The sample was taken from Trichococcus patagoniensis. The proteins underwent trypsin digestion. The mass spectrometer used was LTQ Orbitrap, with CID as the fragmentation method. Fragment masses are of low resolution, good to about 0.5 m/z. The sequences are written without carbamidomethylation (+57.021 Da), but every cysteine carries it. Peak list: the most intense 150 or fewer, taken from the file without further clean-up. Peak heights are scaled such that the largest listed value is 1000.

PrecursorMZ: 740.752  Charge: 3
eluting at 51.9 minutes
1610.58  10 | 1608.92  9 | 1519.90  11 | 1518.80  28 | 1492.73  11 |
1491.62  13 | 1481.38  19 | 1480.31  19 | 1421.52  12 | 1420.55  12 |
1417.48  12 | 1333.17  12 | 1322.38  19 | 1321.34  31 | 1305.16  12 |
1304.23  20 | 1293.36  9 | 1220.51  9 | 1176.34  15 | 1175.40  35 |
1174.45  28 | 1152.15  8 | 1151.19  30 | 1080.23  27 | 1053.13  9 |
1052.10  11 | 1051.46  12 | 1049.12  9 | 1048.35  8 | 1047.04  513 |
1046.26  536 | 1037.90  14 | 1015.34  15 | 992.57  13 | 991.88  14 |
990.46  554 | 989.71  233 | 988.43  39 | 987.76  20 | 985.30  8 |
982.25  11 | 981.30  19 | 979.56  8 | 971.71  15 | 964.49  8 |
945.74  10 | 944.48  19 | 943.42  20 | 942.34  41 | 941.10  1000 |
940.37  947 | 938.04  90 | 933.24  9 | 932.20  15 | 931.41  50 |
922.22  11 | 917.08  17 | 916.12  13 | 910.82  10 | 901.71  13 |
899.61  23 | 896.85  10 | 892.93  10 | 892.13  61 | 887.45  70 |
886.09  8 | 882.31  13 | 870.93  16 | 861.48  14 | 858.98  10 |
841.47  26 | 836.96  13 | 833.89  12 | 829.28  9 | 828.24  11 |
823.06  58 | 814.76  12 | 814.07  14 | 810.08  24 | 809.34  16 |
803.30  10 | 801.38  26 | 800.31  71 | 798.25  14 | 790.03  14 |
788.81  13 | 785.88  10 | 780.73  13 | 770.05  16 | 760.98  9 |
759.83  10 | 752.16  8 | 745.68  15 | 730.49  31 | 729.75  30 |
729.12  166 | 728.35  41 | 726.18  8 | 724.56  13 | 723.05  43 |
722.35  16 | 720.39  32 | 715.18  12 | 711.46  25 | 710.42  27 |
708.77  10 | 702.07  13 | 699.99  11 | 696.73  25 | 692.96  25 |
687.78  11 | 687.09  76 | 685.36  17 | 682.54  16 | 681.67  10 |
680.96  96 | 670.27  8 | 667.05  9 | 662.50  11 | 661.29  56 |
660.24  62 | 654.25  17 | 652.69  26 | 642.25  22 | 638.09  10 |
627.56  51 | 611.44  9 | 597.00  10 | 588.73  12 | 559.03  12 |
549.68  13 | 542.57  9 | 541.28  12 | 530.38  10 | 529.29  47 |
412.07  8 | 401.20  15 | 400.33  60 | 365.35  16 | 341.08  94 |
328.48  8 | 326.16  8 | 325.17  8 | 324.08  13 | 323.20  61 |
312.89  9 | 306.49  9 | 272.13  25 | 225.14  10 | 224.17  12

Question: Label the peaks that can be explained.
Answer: 272.13 [y2], 323.20 [b3-18], 341.08 [b3], 529.29 [y4], 530.38 [y4 M+1], 642.25 [y5], 729.12 [y6], 800.31 [y7], 801.38 [y7 M+1], 841.47 [y14^2], 892.13 [y15^2], 931.41 [y16-18^2], 940.37 [y16^2], 990.46 [y17^2], 1046.26 [y18^2 or y9], 1174.45 [b10], 1175.40 [y10], 1176.34 [y10 M+1], 1518.80 [y13], 1519.90 [y13 M+1]

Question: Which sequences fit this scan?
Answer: KLVPTYTIEEFVASLEKPR [99%]

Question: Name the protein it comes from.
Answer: 6-phosphogluconate dehydrogenase, decarboxylating (C8U37_10721, A0A2T5ILF1), residues 50 to 68.

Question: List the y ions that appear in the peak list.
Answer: y2, y4, y5, y6, y7, y10, y13, y14, y15, y16 and y17.

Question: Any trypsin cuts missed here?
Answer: The missed-cleavage count is 1, with no cut after K1.

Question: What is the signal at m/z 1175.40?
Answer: The peak at m/z 1175.40 is the ion y10, which here means the last 10 residues (EFVASLEKPR), charge 1+.